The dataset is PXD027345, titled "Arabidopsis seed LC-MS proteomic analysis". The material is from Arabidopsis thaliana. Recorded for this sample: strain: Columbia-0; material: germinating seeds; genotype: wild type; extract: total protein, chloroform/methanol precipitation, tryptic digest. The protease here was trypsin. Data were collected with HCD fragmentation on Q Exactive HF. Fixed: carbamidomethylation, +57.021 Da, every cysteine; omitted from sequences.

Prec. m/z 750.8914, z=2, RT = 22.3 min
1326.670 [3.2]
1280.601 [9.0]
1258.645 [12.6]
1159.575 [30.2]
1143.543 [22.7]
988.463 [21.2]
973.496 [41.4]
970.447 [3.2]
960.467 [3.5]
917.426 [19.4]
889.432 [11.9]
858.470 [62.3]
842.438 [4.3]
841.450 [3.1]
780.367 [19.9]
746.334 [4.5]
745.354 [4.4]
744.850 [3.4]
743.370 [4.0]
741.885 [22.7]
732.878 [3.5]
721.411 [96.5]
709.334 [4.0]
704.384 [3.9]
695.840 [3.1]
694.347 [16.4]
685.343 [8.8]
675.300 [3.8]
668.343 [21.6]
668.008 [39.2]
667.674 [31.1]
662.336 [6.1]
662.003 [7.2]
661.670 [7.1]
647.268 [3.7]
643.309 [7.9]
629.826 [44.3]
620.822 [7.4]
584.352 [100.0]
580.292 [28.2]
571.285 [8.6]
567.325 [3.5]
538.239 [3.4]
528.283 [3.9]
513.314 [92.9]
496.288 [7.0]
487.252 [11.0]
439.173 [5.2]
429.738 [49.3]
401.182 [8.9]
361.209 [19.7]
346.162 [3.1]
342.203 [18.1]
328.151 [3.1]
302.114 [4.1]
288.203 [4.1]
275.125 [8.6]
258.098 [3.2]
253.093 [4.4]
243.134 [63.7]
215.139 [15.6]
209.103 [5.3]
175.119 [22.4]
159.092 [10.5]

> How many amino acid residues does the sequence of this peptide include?
The peptide has 12 residues.

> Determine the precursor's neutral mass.
1499.768 Da, where the mass equals 2 times (m/z − 1.00728).

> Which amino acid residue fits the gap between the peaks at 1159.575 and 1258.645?
The gap amounts to 99.070; the matching residue is valine (V) at residue mass 99.068.

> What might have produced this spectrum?
IEVWDHHAPQLR
Conf.: high
Alternatives: -

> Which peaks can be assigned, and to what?
y(5) at 584.352; y(6) at 721.411; y(4) at 513.314; b(2) at 243.134; y(7) at 858.470; y(7)^2 at 429.738; y(10)^2 at 629.826; y(8) at 973.496; y(9) at 1159.575; y(9)^2 at 580.292; prec-18^2 at 741.885; y(1) at 175.119; b(8) at 988.463; b(6) at 780.367; y(6)^2 at 361.209; b(7) at 917.426; b(3) at 342.203; y(11)^2 at 694.347; a(2) at 215.139; y(10) at 1258.645; a(7) at 889.432; y(8)^2 at 487.252; imm(W) at 159.092; internal-VWD at 401.182; y(11)-18^2 at 685.343; internal-HH at 275.125; y(9)-18^2 at 571.285; b(5) at 643.309; y(10)-18^2 at 620.822; y(4)-17 at 496.288; internal-HA at 209.103; internal-WDH at 439.173; internal-DH at 253.093; internal-WD at 302.114; y(2) at 288.203; y(6)-17 at 704.384; b(4) at 528.283; y(5)-17 at 567.325; a(8) at 960.467; internal-VWDH at 538.239; b(8)-18 at 970.447; b(11) at 1326.670; internal-HHA at 346.162; y(7)-17 at 841.450

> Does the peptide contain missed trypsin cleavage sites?
Missed sites: 0.